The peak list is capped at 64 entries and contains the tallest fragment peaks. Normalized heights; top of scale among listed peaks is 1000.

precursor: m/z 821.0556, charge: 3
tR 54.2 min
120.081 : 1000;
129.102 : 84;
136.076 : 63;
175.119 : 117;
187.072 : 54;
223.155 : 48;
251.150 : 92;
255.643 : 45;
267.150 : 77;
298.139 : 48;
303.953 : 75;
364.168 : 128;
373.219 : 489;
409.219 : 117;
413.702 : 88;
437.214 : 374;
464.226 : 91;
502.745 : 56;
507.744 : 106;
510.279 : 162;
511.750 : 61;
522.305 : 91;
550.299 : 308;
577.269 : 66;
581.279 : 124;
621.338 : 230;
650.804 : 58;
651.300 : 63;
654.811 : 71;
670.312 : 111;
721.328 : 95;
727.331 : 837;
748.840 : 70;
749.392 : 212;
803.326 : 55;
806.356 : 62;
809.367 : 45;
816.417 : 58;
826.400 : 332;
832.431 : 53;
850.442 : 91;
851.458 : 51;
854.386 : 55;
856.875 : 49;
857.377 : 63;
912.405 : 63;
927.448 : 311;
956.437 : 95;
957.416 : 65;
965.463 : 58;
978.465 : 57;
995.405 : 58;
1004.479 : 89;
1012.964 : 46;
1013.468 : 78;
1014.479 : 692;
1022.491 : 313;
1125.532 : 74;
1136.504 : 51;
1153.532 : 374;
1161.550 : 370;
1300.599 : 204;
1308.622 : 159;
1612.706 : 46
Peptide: DALHLAQTN[Deamidated]GMFFSTVGC[Carbamidomethyl]HPTR
Probability: 99%
Molecular formula: C106H161N31O33S2; Monoisotopic mass: 2460.1314 Da; Explained intensity: 91%; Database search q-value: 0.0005; Protein match: Deoxyribonuclease TATDN1 (TATDN1, Q6P1N9); Protein positions: 59-80; Observed mass: 2460.145 Da; Residues whose order the peaks leave open: D1-A2, L3-H4, P20-T21
Fragment annotation:
120.081	imm. F
175.119	y1
187.072	b2
223.155	int(LH-CO)
251.150	int(LH)
255.643	y4²⁺
364.168	y6²⁺
373.219	y3
409.219	a4
413.702	y7²⁺
437.214	b4
464.226	y8²⁺
502.745	b10-H2O²⁺
507.744	y9²⁺
510.279	y4
511.750	b10²⁺
522.305	a5
550.299	b5
577.269	b11²⁺
581.279	y10²⁺
621.338	b6
650.804	b12²⁺
651.300	b12²⁺ iso1
654.811	y11²⁺
670.312	y5
727.331	y6
748.840	y13²⁺
749.392	b7
806.356	y14²⁺
809.367	y7-NH3
826.400	y7
832.431	b8-H2O
850.442	b8
856.875	y15²⁺
857.377	y15²⁺ iso1
912.405	y16-NH3²⁺
927.448	y8
956.437	y17²⁺
965.463	b9
1004.479	b10-H2O
1012.964	y18²⁺
1013.468	y18²⁺ iso1
1014.479	y9
1022.491	b10
1125.532	a11
1136.504	b11-NH3
1153.532	b11
1161.550	y10
1300.599	b12
1308.622	y11

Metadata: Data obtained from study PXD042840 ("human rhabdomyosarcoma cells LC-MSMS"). The analysed material came from Homo sapiens. Cleaved with trypsin. Setup: Q Exactive HF, HCD.